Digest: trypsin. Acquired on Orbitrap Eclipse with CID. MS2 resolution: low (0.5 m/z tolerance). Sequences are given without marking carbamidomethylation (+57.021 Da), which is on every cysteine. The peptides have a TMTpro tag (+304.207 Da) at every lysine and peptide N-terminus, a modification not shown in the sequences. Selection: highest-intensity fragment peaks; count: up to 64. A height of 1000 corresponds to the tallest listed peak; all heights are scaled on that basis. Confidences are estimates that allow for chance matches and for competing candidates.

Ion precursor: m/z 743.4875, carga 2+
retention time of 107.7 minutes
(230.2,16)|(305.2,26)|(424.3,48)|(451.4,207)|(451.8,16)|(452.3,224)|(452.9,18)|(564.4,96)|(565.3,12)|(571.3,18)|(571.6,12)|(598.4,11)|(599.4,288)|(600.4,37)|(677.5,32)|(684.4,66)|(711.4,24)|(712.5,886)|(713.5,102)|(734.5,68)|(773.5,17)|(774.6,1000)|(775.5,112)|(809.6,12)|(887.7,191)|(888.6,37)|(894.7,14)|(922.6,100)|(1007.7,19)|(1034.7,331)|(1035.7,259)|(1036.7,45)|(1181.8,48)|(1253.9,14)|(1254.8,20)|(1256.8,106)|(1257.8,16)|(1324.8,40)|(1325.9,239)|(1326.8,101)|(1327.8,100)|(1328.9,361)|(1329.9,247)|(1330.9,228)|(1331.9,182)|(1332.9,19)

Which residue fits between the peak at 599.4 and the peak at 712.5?
gap=113.1; residue=leucine or isoleucine (L/I); residue mass=113.1

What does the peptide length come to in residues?
7 residues long.

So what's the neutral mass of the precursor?
1484.960 Da, where the mass equals 2 times (m/z − 1.00728).

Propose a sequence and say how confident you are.
FFLPLLK (prob. 99%)

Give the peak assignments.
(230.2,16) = unknown|(305.2,26) = unknown|(424.3,48) = a1|(451.4,207) = y1|(451.8,16) = unknown|(452.3,224) = b1|(452.9,18) = unknown|(564.4,96) = y2|(565.3,12) = y2 M+1|(571.3,18) = unknown|(571.6,12) = unknown|(598.4,11) = unknown|(599.4,288) = b2|(600.4,37) = b2 M+1|(677.5,32) = y3|(684.4,66) = a3|(711.4,24) = unknown|(712.5,886) = b3|(713.5,102) = b3 M+1|(734.5,68) = p-H2O++|(773.5,17) = unknown|(774.6,1000) = y4|(775.5,112) = y4 M+1|(809.6,12) = b4|(887.7,191) = y5|(888.6,37) = y5 M+1|(894.7,14) = unknown|(922.6,100) = b5|(1007.7,19) = unknown|(1034.7,331) = y6|(1035.7,259) = unknown|(1036.7,45) = unknown|(1181.8,48) = unknown|(1253.9,14) = unknown|(1254.8,20) = unknown|(1256.8,106) = unknown|(1257.8,16) = unknown|(1324.8,40) = unknown|(1325.9,239) = unknown|(1326.8,101) = unknown|(1327.8,100) = unknown|(1328.9,361) = unknown|(1329.9,247) = unknown|(1330.9,228) = unknown|(1331.9,182) = unknown|(1332.9,19) = unknown

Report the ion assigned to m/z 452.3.
That peak, m/z 452.3, is b1: the first residue (F), charge 1+.